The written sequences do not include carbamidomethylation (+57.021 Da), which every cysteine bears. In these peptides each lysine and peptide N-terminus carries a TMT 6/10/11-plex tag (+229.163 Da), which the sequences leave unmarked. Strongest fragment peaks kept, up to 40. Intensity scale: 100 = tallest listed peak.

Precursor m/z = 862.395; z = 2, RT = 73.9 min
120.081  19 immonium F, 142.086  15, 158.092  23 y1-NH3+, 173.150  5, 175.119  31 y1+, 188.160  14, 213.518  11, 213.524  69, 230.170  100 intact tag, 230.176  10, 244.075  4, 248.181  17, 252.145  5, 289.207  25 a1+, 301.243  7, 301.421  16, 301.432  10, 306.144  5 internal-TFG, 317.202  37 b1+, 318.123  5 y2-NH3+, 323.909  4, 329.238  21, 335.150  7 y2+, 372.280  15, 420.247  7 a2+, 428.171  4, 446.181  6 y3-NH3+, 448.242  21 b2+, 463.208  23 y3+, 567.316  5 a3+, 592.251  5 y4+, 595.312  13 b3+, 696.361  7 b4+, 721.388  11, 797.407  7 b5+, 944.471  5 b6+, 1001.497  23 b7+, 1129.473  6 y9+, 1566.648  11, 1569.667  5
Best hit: SMFTTFGMEQCR
Chance of being right: 99%
Could also be: none close
Intensity explained: 60% | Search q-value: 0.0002

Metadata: The sample under study is from Mus musculus. Sample details: run type: fraction series; material: hippocampus; time: 12 months of age; extract: RIPA-insoluble fraction (8 M urea, 2% SDS); tmt mix: wild type and N40K transgenic; fraction: 25. Digestion of the proteins employed trypsin. Precursors were fragmented using HCD; instrument: Q Exactive HF.